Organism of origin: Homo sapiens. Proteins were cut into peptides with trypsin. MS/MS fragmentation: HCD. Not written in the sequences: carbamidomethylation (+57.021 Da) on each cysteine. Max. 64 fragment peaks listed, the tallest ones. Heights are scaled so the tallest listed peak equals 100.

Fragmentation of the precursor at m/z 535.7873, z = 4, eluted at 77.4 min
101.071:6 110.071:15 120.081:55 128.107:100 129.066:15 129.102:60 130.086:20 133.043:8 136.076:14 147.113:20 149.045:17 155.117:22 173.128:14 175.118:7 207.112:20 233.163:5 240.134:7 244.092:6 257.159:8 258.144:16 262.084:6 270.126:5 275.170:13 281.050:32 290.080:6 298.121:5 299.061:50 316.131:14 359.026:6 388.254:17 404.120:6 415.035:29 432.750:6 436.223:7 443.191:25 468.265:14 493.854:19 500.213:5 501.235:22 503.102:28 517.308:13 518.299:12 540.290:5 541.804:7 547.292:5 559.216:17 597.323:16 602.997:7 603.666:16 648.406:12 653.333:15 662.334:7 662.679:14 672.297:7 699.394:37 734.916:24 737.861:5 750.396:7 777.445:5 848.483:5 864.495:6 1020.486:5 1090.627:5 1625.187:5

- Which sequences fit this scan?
  (ac)-LCENIAGHLKDAQIFIQK
Assignment confidence: 99%
Other candidates: none in contention

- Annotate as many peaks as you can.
  101.07: imm(Q); 110.07: imm(H); 120.08: imm(F); 128.11: a1; 129.10: y1-18; 130.09: y1-17; 133.04: imm(C(cam)); 147.11: y1; 257.16: y2-18; 258.14: y2-17; 275.17: y2; 298.12: b2-18; 316.13: b2; 388.25: y3; 404.12: internal CEN; 517.31: y4-18; 518.30: y4-17; 559.22: b4; 648.41: y5; 672.30: b5; 699.39: y12(2+); 734.92: y13(2+); 737.86: b13-18(2+); 848.48: y15(2+); 1090.63: y9